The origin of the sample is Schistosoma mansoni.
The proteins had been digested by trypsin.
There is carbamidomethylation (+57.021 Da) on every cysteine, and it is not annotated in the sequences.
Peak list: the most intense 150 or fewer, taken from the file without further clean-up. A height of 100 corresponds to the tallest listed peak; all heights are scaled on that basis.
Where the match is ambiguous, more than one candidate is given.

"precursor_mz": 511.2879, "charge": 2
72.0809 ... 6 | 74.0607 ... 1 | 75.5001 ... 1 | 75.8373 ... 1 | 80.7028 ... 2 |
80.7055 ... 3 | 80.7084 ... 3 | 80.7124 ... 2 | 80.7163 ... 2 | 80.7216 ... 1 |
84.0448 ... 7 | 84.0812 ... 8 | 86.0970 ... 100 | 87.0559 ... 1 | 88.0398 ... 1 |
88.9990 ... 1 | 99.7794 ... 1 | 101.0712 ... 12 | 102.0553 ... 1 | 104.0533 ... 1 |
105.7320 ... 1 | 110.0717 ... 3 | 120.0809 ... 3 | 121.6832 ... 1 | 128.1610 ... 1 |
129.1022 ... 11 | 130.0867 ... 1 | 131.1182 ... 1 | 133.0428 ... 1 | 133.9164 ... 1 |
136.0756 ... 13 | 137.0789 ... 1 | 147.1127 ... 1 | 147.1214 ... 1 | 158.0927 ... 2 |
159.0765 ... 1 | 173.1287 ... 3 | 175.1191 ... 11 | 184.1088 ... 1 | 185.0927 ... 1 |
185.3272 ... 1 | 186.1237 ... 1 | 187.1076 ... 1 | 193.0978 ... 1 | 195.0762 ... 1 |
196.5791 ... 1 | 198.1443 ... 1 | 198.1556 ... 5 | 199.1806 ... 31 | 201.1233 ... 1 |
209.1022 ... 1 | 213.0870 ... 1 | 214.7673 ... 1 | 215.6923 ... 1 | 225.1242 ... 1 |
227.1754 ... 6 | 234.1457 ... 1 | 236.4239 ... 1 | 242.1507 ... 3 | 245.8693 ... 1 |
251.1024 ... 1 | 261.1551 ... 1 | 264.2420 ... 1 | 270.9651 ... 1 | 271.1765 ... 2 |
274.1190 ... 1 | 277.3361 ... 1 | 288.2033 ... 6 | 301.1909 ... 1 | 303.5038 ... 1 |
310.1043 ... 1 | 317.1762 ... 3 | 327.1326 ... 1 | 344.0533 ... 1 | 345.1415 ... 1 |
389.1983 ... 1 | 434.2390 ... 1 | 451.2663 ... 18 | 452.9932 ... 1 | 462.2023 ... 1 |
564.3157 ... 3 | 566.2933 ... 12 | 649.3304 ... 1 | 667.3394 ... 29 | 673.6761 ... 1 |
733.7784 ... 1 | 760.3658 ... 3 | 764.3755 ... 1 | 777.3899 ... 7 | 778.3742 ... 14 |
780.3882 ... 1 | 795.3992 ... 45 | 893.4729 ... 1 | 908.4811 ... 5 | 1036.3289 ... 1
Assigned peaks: 175.1191 -> y(1) +R, 288.2033 -> y(2) +L, 451.2663 -> y(3) +Y, 566.2933 -> y(4) +D, 667.3394 -> y(5) +T, 795.3992 -> y(6) +Q, 908.4811 -> y(7) +L, 227.1754 -> b(2) +LL, 158.0927 -> y(1)-NH3, 271.1765 -> y(2)-NH3, 434.2390 -> y(3)-NH3, 649.3304 -> y(5)-H2O, 777.3899 -> y(6)-H2O, 778.3742 -> y(6)-NH3, 389.1983 -> y(6)-H2O(2+), 199.1806 -> a(2), 242.1507 -> int LQ, 327.1326 -> int QTD-H2O, 345.1415 -> int QTD, 74.0607 -> immonium T, 84.0448 -> immonium Q-NH3, 86.0970 -> immonium L/I, 88.0398 -> immonium D, 101.0712 -> immonium Q, 136.0756 -> immonium Y, 137.0789 -> immonium Y+i
Matches:
1. LLQTDYLR | 0.99
Mods: none; Molecular formula: C46H76N12O14; Intensity explained: 77%; Bond coverage: 7 of 7; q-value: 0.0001; Measured neutral mass: 1020.561 Da